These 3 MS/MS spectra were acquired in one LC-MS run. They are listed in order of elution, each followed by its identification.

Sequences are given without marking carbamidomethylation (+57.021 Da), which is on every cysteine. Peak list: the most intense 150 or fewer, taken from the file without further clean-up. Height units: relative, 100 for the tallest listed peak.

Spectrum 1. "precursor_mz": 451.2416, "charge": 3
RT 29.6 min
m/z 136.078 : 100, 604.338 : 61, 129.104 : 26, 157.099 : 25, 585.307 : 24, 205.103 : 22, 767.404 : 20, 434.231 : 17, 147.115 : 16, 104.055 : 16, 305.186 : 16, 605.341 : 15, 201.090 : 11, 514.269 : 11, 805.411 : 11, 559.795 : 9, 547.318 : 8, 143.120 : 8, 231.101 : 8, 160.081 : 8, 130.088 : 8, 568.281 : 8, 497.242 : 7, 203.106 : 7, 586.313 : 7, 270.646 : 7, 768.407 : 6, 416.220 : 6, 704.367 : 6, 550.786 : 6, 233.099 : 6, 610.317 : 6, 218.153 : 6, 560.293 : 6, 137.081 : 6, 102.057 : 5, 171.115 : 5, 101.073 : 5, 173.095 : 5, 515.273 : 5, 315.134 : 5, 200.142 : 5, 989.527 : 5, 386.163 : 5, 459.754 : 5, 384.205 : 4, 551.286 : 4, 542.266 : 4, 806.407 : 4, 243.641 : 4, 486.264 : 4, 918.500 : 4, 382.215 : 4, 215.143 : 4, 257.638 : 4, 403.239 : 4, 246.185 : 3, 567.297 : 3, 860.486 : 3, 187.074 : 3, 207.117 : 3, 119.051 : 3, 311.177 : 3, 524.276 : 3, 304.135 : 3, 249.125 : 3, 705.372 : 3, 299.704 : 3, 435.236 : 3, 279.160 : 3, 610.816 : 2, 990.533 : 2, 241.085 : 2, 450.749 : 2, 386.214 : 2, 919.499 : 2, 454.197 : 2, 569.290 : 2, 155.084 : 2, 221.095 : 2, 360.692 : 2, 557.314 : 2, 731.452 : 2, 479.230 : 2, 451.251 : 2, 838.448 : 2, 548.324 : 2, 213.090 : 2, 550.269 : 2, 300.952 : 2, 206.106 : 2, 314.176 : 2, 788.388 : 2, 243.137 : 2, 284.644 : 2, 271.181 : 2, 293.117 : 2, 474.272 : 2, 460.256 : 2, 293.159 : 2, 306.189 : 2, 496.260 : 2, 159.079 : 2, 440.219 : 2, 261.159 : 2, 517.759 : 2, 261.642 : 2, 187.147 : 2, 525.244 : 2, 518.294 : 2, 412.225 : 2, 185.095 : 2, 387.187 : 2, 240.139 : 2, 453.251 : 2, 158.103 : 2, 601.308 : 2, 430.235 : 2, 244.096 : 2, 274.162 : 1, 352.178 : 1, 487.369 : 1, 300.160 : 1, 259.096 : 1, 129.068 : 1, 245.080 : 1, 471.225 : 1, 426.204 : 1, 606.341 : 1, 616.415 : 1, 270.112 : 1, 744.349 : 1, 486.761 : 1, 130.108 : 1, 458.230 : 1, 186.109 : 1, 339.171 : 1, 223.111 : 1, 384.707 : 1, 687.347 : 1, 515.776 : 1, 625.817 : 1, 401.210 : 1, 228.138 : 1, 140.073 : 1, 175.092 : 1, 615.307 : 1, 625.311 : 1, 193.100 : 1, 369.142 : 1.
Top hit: AKADQAYGLESAK
Conf.: confident, 99%
Annotated peaks: 101.073 (Imm-Q), 102.057 (Imm-E), 129.104 (y1-H2O), 130.088 (y1-NH3), 130.108 (y1-H2O isotope), 136.078 (Imm-Y), 137.081 (Imm-Y isotope), 143.120 (GL-CO internal), 147.115 (y1), 159.079 (SA internal), 171.115 (GL internal), 185.095 (b4-NH3++), 187.074 (AD internal), 193.100 (YG-CO internal), 200.142 (b2), 215.143 (LE-CO internal), 218.153 (y2), 221.095 (YG internal), 243.137 (LE internal), 244.096 (DQ internal), 249.125 (b5-NH3++), 257.638 (b5++), 271.181 (b3), 274.162 (y5++), 284.644 (b6-NH3++), 293.159 (b6++), 300.160 (GLE internal), 305.186 (y3), 306.189 (y3 isotope), 315.134 (ADQ internal), 384.205 (y7++), 384.707 (y7++ isotope), 401.210 (LESA internal), 416.220 (y4-H2O), 434.231 (y4), 435.236 (y4 isotope), 496.260 (b5-H2O), 497.242 (b5-NH3), 514.269 (b5), 515.273 (b5 isotope), 547.318 (y5), 548.324 (y5 isotope), 557.314 (a6), 567.297 (b6-H2O), 568.281 (b6-NH3), 569.290 (b6-NH3 isotope), 585.307 (b6), 586.313 (b6 isotope), 604.338 (y6), 605.341 (y6 isotope), 606.341 (y6 2nd isotope), 767.404 (y7), 768.407 (y7 isotope), 838.448 (y8)

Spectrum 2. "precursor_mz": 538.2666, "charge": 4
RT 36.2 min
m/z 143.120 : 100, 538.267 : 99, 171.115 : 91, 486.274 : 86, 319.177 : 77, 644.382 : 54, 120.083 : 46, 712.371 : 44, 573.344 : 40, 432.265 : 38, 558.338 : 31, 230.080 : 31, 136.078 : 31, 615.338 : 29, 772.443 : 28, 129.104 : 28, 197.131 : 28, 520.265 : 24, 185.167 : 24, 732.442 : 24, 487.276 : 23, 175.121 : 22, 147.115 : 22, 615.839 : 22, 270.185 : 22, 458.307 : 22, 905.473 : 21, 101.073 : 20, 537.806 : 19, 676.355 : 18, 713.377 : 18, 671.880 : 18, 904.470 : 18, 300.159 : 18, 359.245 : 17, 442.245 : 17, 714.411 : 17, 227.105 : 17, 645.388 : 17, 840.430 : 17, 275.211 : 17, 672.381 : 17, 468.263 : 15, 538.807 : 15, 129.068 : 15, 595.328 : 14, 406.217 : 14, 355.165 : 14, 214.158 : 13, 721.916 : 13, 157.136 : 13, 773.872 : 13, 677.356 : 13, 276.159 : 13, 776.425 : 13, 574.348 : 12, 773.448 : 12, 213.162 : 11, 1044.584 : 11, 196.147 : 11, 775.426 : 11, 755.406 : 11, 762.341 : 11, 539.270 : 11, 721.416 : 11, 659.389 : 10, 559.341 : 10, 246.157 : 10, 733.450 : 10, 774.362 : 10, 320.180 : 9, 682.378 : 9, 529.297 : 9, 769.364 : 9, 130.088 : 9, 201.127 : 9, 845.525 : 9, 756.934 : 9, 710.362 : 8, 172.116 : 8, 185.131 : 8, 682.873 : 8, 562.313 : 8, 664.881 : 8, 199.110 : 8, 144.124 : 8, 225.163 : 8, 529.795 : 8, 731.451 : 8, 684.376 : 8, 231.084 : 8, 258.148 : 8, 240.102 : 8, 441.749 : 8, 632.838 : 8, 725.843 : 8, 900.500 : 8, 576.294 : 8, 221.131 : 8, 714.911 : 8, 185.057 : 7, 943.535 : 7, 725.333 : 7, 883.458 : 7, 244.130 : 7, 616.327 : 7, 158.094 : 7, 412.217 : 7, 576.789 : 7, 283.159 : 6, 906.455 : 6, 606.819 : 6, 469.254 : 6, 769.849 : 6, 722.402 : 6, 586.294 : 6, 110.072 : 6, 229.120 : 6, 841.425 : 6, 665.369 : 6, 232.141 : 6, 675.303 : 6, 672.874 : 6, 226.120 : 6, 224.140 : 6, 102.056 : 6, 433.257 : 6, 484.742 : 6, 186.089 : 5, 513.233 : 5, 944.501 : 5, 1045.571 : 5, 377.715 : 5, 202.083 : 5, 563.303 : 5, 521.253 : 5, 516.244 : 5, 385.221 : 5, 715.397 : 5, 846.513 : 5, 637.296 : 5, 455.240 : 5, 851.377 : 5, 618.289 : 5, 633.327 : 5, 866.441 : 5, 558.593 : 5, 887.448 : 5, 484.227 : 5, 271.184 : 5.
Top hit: QIFTNPHEKETDDYISGR
Conf.: fairly confident, 90%
Annotated peaks: 101.073 (a1), 102.056 (Imm-E), 110.072 (Imm-H), 120.083 (Imm-F), 136.078 (Imm-Y), 158.094 (y1-NH3), 175.121 (y1), 214.158 (a2), 224.140 (b2-H2O), 232.141 (y2), 319.177 (y3), 320.180 (y3 isotope), 432.265 (y4), 538.267 (p++++), 595.328 (y5), 710.362 (y6), 769.364 (b13-H2O++), 769.849 (b13-NH3++), 773.872 (y13++), 851.377 (b14-NH3++)

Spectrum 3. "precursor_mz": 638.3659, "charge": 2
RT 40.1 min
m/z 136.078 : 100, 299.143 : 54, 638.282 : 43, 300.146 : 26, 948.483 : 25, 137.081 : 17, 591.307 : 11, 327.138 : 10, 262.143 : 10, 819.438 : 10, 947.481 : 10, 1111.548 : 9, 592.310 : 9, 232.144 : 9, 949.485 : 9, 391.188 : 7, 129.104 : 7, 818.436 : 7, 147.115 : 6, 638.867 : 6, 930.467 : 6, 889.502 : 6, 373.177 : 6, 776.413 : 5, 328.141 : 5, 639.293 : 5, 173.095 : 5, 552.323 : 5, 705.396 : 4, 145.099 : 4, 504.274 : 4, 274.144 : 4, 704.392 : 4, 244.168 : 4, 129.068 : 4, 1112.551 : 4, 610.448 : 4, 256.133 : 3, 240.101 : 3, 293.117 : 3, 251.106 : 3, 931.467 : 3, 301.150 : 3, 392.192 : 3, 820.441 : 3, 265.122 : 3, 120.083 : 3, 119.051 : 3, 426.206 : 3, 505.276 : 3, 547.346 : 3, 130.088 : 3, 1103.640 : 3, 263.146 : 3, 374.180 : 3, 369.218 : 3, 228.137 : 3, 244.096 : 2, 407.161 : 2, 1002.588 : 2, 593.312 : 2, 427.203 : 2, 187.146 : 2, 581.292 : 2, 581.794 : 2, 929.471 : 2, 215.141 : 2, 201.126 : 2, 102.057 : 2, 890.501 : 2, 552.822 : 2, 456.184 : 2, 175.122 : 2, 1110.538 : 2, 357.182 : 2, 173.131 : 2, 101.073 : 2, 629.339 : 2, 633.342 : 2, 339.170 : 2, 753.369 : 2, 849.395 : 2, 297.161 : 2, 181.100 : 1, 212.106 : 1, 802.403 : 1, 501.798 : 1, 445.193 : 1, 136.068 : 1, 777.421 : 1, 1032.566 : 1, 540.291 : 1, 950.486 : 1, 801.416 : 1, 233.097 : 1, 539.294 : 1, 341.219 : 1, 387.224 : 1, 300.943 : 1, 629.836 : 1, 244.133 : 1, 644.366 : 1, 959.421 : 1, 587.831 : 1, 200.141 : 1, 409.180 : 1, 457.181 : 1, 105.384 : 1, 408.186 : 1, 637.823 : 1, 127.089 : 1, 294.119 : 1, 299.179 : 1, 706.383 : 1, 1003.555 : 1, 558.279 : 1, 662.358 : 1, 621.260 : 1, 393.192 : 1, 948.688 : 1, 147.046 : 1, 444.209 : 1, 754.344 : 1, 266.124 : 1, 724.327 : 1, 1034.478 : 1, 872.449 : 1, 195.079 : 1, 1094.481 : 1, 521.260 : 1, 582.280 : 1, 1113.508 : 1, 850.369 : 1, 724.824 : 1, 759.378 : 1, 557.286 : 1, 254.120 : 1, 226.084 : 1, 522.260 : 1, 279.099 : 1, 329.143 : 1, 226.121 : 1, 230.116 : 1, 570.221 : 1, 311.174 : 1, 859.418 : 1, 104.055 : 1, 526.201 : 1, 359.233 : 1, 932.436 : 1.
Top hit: TATLLNDRFPK
Conf.: fairly confident, 90%
Annotated peaks: 120.083 (Imm-F), 129.104 (y1-H2O), 130.088 (y1-NH3), 145.099 (a2), 147.115 (y1), 173.095 (b2), 244.168 (y2), 256.133 (b3-H2O), 274.144 (b3), 359.233 (a4), 369.218 (b4-H2O), 387.224 (b4), 501.798 (y8++), 547.346 (y4), 552.323 (y9++), 552.822 (y9++ isotope), 587.831 (y10++), 644.366 (y5-H2O), 759.378 (y6-NH3), 776.413 (y6), 777.421 (y6 isotope), 889.502 (y7), 890.501 (y7 isotope), 1002.588 (y8), 1032.566 (b9), 1103.640 (y9)
Likely interfering peptide: YYENLSIEDK (2+), giving 262.143 (y2), 327.138 (b2), 391.188 (y3), 456.184 (b3), 504.274 (y4), 591.307 (y5), 704.392 (y6), 818.436 (y7), 947.481 (y8)

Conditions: Sample details: material: bacterial cells; medium: meat simulation medium; time: exponential growth phase. Proteins were digested with trypsin. The spectra come from Q Exactive HF-X, and fragmentation was by HCD.